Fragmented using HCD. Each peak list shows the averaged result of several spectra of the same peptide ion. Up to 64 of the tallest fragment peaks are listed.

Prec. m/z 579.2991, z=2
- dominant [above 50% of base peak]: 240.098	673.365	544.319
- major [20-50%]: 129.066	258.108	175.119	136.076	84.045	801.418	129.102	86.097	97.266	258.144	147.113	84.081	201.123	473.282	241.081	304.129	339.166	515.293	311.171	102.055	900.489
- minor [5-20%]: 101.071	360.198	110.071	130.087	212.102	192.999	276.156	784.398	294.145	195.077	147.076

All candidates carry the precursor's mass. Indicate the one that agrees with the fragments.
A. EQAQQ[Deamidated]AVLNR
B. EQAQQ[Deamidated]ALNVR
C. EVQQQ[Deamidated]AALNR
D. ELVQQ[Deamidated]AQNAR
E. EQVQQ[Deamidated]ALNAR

Answer: E
Matched b and y ions by option: 3 for A, 3 for B, 5 for C, 2 for D and 8 for E.

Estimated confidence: confident
Marked peaks:
- 84.045: imm E-H2O
- 86.097: imm L/I
- 101.071: imm Q
- 102.055: a1
- 175.119: y1
- 240.098: b2-H2O
- 241.081: b2-NH3
- 258.108: b2
- 339.166: b3-H2O
- 360.198: y3
- 473.282: y4
- 544.319: y5
- 673.365: y6
- 784.398: y7-NH3
- 801.418: y7
- 900.489: y8